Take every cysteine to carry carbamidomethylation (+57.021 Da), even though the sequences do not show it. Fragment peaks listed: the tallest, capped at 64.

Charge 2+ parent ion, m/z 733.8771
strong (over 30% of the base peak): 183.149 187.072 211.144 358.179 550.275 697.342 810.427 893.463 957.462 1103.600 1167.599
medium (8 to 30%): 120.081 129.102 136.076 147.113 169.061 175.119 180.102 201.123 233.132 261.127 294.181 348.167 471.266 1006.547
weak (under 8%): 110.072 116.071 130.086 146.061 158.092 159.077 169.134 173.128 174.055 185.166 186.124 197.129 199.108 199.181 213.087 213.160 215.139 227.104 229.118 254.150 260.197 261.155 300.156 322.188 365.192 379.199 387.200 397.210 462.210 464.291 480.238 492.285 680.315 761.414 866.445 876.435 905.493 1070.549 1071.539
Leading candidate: EGLPIM[+15.9949]IFANW[+3.9949]R (high)
Molecular formula: C67H103N17O18S
Calculated monoisotopic mass: 1465.7388 Da
Explained intensity: 83%
Cleavages seen: 9 of 11
Stretches of unproven order: E1-G2, A9-N10
Labelled peaks: 120.081: F immonium | 158.092: y1-17 | 159.077: a2 | 169.061: b2-18 | 175.119: y1 | 183.149: internal LP-28 | 187.072: b2 | 211.144: internal LP | 233.132: internal IM[+15.9949]-28 | 261.127: internal IM[+15.9949] | 300.156: b3 | 348.167: y2-17 | 358.179: internal PIM[+15.9949] | 365.192: y2 | 379.199: b4-18 | 397.210: b4 | 462.210: y3-17 | 471.266: internal LPIM[+15.9949] | 492.285: b5-18 | 550.275: y4 | 680.315: y5-17 | 697.342: y5 | 810.427: y6 | 893.463: y7-64 | 957.462: y7 | 1006.547: y8-64 | 1070.549: y8 | 1103.600: y9-64 | 1167.599: y9

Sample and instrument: Species listed for the study: Spodoptera frugiperda and Trichoplusia ni. Conditions of this sample: strain: Sf21; material: cells; extract: tryptic peptides, high pH reversed-phase prefractionated; method: MaxQuant Andromeda peak list, HCD FTMS. Peptides were generated by digestion with trypsin. Charge deconvolution was applied to those fragments whose charge was readable.